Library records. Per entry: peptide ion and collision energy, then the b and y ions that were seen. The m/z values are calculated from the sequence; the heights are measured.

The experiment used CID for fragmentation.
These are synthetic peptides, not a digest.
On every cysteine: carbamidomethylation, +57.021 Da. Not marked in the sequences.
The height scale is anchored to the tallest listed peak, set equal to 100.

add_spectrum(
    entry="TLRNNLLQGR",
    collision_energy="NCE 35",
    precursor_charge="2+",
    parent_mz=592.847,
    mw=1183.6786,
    ions=[(175.119, 10, "y1"), (215.139, 21, "b2"), (232.140, 17, "y2"), (300.167, 3, "b5(2+)"), (360.199, 28, "y3"), (371.240, 21, "b3"), (407.730, 14, "y7(2+)"), (413.251, 14, "b7(2+)"), (473.283, 48, "y4"), (477.280, 28, "b8(2+)"), (485.283, 28, "b4"), (505.791, 7, "b9(2+)"), (542.323, 24, "y9(2+)"), (586.367, 34, "y5"), (599.326, 10, "b5"), (700.410, 34, "y6"), (712.410, 31, "b6"), (814.453, 100, "y7"), (825.494, 72, "b7"), (953.553, 93, "b8"), (1010.574, 38, "b9")]
)

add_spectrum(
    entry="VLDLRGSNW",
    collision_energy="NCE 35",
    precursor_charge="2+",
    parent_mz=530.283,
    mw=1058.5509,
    ions=[(205.097, 28, "y1"), (213.160, 24, "b2"), (319.140, 10, "y2"), (328.187, 11, "b3"), (371.216, 2, "b7(2+)"), (406.172, 2, "y3"), (424.206, 4, "y7(2+)"), (428.238, 11, "b8(2+)"), (441.271, 4, "b4"), (463.194, 11, "y4"), (480.749, 11, "y8(2+)"), (597.372, 21, "b5"), (619.295, 15, "y5"), (654.393, 3, "b6"), (732.379, 15, "y6"), (741.425, 16, "b7"), (847.406, 100, "y7"), (855.468, 60, "b8"), (960.490, 6, "y8")]
)

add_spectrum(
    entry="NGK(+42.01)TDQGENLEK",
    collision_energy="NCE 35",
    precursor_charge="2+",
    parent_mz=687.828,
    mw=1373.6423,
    ions=[(276.155, 13, "y2"), (342.177, 49, "b3"), (343.659, 28, "b6(2+)"), (345.177, 5, "y6(2+)"), (372.170, 4, "b7(2+)"), (389.239, 13, "y3"), (409.206, 4, "y7(2+)"), (443.225, 14, "b4"), (503.282, 31, "y4"), (517.243, 5, "y9(2+)"), (550.254, 4, "b10(2+)"), (558.252, 10, "b5"), (602.296, 26, "y10(2+)"), (630.807, 38, "y11(2+)"), (632.325, 14, "y5"), (743.332, 5, "b7"), (817.405, 27, "y7"), (872.374, 7, "b8"), (932.432, 49, "y8"), (986.417, 5, "b9"), (1033.480, 100, "y9"), (1099.501, 11, "b10"), (1203.585, 1, "y10"), (1228.544, 16, "b11")]
)

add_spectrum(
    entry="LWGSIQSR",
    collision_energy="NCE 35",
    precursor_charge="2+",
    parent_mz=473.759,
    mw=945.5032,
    ions=[(175.119, 2, "y1"), (262.151, 3, "y2"), (300.171, 40, "b2"), (357.192, 3, "b3"), (390.210, 6, "y3"), (417.217, 13, "y7(2+)"), (444.224, 3, "b4"), (503.294, 5, "y4"), (557.308, 2, "b5"), (590.326, 5, "y5"), (647.347, 100, "y6"), (772.399, 2, "b7"), (833.426, 3, "y7")]
)

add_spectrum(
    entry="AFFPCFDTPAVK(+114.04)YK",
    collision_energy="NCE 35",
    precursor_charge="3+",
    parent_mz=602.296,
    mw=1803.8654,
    ions=[(219.113, 12, "b2"), (310.176, 2, "y2"), (366.181, 12, "b3"), (410.240, 12, "y6(2+)"), (460.764, 5, "y7(2+)"), (518.277, 2, "y8(2+)"), (552.314, 5, "y3"), (651.382, 3, "y4"), (671.827, 2, "y10(2+)"), (720.353, 100, "y11(2+)"), (722.420, 3, "y5"), (793.887, 78, "y12(2+)"), (819.472, 4, "y6"), (867.421, 2, "y13(2+)"), (885.360, 1, "b7"), (986.408, 3, "b8")]
)

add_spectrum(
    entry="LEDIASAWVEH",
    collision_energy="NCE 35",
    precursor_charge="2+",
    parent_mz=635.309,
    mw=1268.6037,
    ions=[(243.134, 16, "b2"), (285.119, 4, "y2"), (358.161, 34, "b3"), (384.188, 21, "y3"), (400.190, 2, "y7(2+)"), (456.732, 4, "y8(2+)"), (471.245, 27, "b4"), (514.246, 18, "y9(2+)"), (542.282, 33, "b5"), (570.267, 50, "y4"), (578.767, 23, "y10(2+)"), (641.304, 9, "y5"), (700.351, 16, "b7"), (728.336, 76, "y6"), (799.373, 100, "y7"), (886.430, 16, "b8"), (912.457, 21, "y8"), (985.499, 5, "b9"), (1027.484, 61, "y9"), (1114.542, 31, "b10"), (1156.527, 3, "y10")]
)

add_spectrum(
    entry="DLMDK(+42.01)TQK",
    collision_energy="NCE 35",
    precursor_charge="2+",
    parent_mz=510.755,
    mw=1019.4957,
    ions=[(147.113, 2, "y1"), (229.118, 38, "b2"), (275.171, 3, "y2"), (360.159, 13, "b3"), (376.219, 12, "y3"), (396.700, 62, "y6(2+)"), (453.242, 5, "y7(2+)"), (475.186, 6, "b4"), (546.325, 11, "y4"), (645.291, 10, "b5"), (661.352, 72, "y5"), (746.339, 4, "b6"), (792.392, 100, "y6"), (874.398, 13, "b7")]
)

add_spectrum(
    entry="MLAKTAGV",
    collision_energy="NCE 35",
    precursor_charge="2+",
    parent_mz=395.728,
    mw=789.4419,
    ions=[(175.108, 1, "y2"), (245.132, 39, "b2"), (246.145, 6, "y3"), (316.169, 4, "b3"), (330.208, 1, "y7(2+)"), (347.193, 1, "y4"), (475.287, 7, "y5"), (545.312, 1, "b5"), (546.325, 100, "y6"), (616.349, 2, "b6"), (659.409, 24, "y7"), (673.370, 3, "b7")]
)

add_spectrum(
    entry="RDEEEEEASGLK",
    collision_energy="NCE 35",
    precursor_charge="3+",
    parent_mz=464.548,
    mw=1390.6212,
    ions=[(147.113, 13, "y1"), (201.093, 2, "b3(2+)"), (238.147, 2, "y5(2+)"), (260.197, 8, "y2"), (265.614, 9, "b4(2+)"), (272.135, 15, "b2"), (302.669, 17, "y6(2+)"), (317.218, 33, "y3"), (330.135, 53, "b5(2+)"), (367.190, 43, "y7(2+)"), (394.656, 95, "b6(2+)"), (401.178, 16, "b3"), (404.250, 57, "y4"), (431.711, 10, "y8(2+)"), (459.178, 7, "b7(2+)"), (475.287, 93, "y5"), (494.696, 44, "b8(2+)"), (496.233, 1, "y9(2+)"), (530.221, 66, "b4"), (538.212, 39, "b9(2+)"), (566.723, 9, "b10(2+)"), (604.330, 100, "y6"), (623.265, 67, "b11(2+)"), (659.263, 59, "b5"), (733.373, 43, "y7"), (788.306, 22, "b6"), (862.415, 4, "y8"), (917.348, 8, "b7"), (1132.439, 4, "b10")]
)

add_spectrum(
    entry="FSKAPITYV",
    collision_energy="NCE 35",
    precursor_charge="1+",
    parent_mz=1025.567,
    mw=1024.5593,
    ions=[(363.203, 3, "b3"), (382.197, 7, "y3"), (434.240, 15, "b4"), (495.281, 1, "y4"), (531.293, 1, "b5"), (592.334, 100, "y5"), (644.377, 27, "b6"), (663.371, 30, "y6"), (745.424, 34, "b7"), (791.466, 26, "y7"), (878.498, 4, "y8"), (908.488, 96, "b8")]
)